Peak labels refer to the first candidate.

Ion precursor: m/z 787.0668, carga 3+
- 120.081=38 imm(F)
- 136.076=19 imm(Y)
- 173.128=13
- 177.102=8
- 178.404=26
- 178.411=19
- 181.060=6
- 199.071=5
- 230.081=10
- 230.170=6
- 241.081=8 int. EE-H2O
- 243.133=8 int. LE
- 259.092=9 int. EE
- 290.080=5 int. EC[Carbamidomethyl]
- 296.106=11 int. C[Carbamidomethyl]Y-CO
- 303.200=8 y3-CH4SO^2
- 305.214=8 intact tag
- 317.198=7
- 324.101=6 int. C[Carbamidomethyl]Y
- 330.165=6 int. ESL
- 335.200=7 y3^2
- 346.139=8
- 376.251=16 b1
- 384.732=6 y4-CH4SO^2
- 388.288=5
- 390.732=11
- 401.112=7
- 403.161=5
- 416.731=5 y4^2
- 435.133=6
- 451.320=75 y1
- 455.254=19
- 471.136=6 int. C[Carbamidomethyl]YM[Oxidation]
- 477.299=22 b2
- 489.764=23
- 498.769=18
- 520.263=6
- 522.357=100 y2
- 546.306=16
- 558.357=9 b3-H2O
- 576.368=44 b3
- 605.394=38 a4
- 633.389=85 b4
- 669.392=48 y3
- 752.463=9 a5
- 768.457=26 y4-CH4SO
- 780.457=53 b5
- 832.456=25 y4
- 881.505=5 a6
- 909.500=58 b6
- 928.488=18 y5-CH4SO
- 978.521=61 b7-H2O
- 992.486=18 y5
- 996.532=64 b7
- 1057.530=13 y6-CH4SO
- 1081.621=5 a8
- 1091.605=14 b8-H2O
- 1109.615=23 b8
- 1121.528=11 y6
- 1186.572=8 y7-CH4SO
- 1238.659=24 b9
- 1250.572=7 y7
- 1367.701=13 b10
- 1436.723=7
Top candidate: [TMTpro]-ATVGFESLEEC[Carbamidomethyl]YM[Oxidation]AK[TMTpro] - 0.99
Mods: a TMTpro tag on the N-terminus, carbamidomethylation on C11, oxidation on M13 and a TMTpro tag on K15; Monoisotopic mass: 2358.1733 Da; Precursor error: +2.2 ppm; From protein: Dihydrolipoyllysine-residue acetyltransferase component of pyruvate dehydrogenase complex, mitochondrial (DLAT, P10515); Location: 133-147; Protein's organism: Homo sapiens; Precursor neutral mass: 2358.179 Da; Residues the ladder does not order: none

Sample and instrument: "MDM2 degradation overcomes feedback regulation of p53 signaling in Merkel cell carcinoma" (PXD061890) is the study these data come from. The sample material stems from Homo sapiens. The peptides come from proteins digested with trypsin. Precursors were fragmented using HCD; instrument: Orbitrap Fusion Lumos.